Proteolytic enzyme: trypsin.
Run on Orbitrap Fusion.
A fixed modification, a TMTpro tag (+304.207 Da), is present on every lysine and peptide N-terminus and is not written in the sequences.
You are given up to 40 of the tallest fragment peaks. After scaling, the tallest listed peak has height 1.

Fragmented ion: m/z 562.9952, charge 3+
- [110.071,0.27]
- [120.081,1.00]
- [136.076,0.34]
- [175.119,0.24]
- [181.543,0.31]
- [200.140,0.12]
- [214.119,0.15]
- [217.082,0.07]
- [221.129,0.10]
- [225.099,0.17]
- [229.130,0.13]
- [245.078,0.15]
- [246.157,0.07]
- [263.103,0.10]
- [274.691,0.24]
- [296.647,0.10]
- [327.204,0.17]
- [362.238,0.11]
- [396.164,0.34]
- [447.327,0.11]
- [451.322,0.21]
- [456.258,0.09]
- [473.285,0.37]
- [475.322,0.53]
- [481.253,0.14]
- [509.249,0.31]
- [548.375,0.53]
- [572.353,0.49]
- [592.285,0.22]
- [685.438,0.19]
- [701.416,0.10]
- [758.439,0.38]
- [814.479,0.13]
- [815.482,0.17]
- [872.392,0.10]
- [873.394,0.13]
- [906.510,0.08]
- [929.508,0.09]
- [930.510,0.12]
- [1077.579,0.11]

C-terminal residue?
K (lysine).

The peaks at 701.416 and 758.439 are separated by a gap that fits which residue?
That is a gap of 57.023, so it matches glycine (G) (residue mass 57.021).

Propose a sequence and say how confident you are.
  GLPEGFAYPK (prob. 99%)

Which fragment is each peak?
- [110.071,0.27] ?
- [120.081,1.00] imm(F)
- [136.076,0.34] imm(Y)
- [175.119,0.24] ?
- [181.543,0.31] ?
- [200.140,0.12] ?
- [214.119,0.15] ?
- [217.082,0.07] ?
- [221.129,0.10] ?
- [225.099,0.17] ?
- [229.130,0.13] ?
- [245.078,0.15] ?
- [246.157,0.07] ?
- [263.103,0.10] ?
- [274.691,0.24] y2++
- [296.647,0.10] ?
- [327.204,0.17] ?
- [362.238,0.11] b1
- [396.164,0.34] ?
- [447.327,0.11] a2
- [451.322,0.21] y1
- [456.258,0.09] ?
- [473.285,0.37] ?
- [475.322,0.53] b2
- [481.253,0.14] ?
- [509.249,0.31] ?
- [548.375,0.53] y2
- [572.353,0.49] ?
- [592.285,0.22] ?
- [685.438,0.19] ?
- [701.416,0.10] b4
- [758.439,0.38] b5
- [814.479,0.13] ?
- [815.482,0.17] ?
- [872.392,0.10] ?
- [873.394,0.13] ?
- [906.510,0.08] ?
- [929.508,0.09] ?
- [930.510,0.12] ?
- [1077.579,0.11] ?

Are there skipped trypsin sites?
No, none.

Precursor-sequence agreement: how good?
The m/z should be 562.9952 in theory, so the error is 0.0 ppm.